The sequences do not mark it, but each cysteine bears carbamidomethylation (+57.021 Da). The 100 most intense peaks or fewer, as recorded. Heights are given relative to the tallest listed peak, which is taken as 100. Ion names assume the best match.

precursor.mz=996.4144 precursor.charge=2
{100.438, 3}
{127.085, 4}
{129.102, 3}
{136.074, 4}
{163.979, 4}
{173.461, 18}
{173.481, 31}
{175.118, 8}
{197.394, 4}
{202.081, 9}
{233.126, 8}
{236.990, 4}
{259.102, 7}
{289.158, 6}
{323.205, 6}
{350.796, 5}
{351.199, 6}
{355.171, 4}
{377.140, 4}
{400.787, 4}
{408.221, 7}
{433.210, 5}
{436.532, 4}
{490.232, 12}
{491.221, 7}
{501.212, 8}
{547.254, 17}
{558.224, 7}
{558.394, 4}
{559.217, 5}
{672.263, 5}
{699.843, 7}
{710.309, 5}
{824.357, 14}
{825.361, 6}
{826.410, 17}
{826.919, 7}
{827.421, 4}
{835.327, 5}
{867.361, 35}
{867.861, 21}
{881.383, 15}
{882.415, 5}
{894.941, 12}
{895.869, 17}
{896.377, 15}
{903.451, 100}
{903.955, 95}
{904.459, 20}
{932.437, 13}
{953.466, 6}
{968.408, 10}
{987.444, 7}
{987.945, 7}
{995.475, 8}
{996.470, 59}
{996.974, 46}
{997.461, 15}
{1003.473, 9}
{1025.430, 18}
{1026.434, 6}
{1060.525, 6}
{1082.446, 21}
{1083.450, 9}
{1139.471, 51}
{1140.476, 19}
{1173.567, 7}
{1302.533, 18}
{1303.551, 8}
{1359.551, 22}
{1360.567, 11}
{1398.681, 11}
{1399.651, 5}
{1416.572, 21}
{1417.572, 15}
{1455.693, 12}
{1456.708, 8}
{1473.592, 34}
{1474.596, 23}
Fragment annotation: 1139.471 = y15, 867.361 = y21 2+, 1473.592 = y19, 1474.596 = y19 M+1, 1359.551 = y17, 1416.572 = y18, 1082.446 = y14, 867.861 = y21 2+ M+1, 1140.476 = y15 M+1, 1302.533 = y16, 1025.430 = y13, 547.254 = y7, 895.869 = y22 2+, 1417.572 = y18 M+1, 881.383 = y11, 896.377 = y22 2+ M+1, 824.357 = y10, 490.232 = y6, 968.408 = y12, 202.081 = b2, 1083.450 = y14 M+1, 175.118 = y1, 558.224 = b6-H2O, 259.102 = b3, 1026.434 = y13 M+1, 289.158 = y3, 825.361 = y10 M+1, 559.217 = b6-NH3, 433.210 = y5, 710.309 = y8, 835.327 = b9-H2O, 672.263 = b8-H2O, 136.074 = immonium Y
Best candidate: NSGPYGGGYGGGSGGGYGGGSGGR
Confidence: 0.99
Calculated mass: 1990.8154 Da | Precursor error: -0.6 ppm | Bond coverage: 18 of 23 | Taxon: Labeo rohita | Precursor neutral mass: 1990.814 Da | Order not shown by the fragments: N1-S2, P4-Y5, G20-S21

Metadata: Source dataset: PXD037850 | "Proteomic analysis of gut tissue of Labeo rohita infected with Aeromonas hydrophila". The sample comes from Labeo rohita. Digestion: trypsin. Spectra were acquired by HCD fragmentation; the instrument was Orbitrap Fusion.